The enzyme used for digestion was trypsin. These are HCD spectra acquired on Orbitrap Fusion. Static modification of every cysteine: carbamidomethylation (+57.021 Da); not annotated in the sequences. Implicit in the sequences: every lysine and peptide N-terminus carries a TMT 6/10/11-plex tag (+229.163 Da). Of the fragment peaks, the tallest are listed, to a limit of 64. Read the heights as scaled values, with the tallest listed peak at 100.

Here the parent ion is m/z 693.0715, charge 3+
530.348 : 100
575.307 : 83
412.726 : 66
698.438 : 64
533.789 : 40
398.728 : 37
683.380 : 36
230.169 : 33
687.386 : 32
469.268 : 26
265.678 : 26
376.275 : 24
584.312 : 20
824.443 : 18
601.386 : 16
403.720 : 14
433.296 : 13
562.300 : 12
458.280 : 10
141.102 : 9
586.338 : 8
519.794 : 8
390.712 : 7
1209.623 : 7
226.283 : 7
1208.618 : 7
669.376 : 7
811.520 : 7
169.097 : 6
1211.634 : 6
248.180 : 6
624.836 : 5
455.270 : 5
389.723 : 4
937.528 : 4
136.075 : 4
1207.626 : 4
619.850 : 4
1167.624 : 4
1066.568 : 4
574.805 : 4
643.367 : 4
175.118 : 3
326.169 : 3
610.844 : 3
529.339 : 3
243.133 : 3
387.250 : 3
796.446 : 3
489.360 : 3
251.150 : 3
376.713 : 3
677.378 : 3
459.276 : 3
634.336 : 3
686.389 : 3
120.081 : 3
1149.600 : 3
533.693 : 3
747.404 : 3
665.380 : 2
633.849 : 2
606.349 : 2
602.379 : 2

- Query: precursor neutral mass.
  2076.193 Da [(m/z − 1.00728) × 3].

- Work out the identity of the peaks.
  m/z 376.28: y1+ +K
m/z 433.30: y2+ +G
m/z 530.35: y3+ +P
m/z 265.68: y3++
m/z 601.39: y4+ +A
m/z 698.44: y5+ +P
m/z 811.52: y6+ +I
m/z 458.28: b2+ +LD
m/z 586.34: b3+ +Q
m/z 687.39: b4+ +T
m/z 824.44: b5+ +H
m/z 412.73: b5++
m/z 937.53: b6+ +L
m/z 469.27: b6++
m/z 1066.57: b7+ +E
m/z 533.79: b7++
m/z 1167.62: b8+ +T
m/z 584.31: b8++
m/z 633.85: b9++ +V
m/z 669.38: b4-H2O+
m/z 403.72: b5-H2O++
m/z 1149.60: b8-H2O+
m/z 575.31: b8-H2O++
m/z 624.84: b9-H2O++
m/z 796.45: a5+
m/z 141.10: internal-PA-CO
m/z 169.10: internal-PA
m/z 243.13: internal-LE
m/z 251.15: internal-HL
m/z 230.17: cleaved tag

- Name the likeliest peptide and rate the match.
  #1 LDQTHLETVIPAPGK | 99%

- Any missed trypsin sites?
  Missed cleavages: none.